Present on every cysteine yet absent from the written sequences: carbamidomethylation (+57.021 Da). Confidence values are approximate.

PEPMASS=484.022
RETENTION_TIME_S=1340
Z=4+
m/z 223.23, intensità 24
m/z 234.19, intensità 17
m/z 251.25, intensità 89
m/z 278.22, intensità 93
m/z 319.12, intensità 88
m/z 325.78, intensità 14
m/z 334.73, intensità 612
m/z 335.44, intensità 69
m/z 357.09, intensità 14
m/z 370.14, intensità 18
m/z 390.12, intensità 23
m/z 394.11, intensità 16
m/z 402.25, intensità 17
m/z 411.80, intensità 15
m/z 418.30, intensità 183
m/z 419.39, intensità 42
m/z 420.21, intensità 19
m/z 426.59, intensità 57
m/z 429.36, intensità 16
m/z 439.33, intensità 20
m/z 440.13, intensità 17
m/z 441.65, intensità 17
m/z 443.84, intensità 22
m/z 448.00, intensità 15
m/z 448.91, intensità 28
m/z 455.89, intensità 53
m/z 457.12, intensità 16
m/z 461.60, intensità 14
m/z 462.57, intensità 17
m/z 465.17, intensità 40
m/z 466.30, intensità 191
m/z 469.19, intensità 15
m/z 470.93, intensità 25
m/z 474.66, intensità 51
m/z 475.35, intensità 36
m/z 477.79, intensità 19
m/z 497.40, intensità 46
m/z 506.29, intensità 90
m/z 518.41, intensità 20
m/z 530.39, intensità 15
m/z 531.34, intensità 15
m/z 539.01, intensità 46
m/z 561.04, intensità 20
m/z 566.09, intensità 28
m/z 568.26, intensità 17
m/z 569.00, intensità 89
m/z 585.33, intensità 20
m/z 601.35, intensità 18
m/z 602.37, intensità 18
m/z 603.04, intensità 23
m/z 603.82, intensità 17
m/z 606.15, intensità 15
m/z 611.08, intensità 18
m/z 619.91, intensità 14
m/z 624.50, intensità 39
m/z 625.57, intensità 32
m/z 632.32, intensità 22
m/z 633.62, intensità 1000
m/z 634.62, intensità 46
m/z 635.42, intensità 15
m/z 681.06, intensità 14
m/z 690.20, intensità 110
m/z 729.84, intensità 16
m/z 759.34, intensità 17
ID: TENKKKPNPIDIHVGSR
Probability: 99%
Formula: C83H141N27O26
Theoretical neutral mass: 1932.0541 Da
Matched intensity: 61%
Bonds covered: 7 of 16
Precursor neutral mass: 1932.059 Da
Ion assignments: y5++ 278.22, y3 319.12, y6++ 334.73, y4 418.30, y4 13C 419.39, y8++ 448.91, b8++ 470.93, y9++ 497.40, b13+++ 506.29, y11++ 603.04, b11++ 633.62, b12++ 690.20

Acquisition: The enzyme used for digestion was trypsin. Instrument: LTQ Orbitrap Elite. The fragment scans are low resolution (about ±0.5 m/z).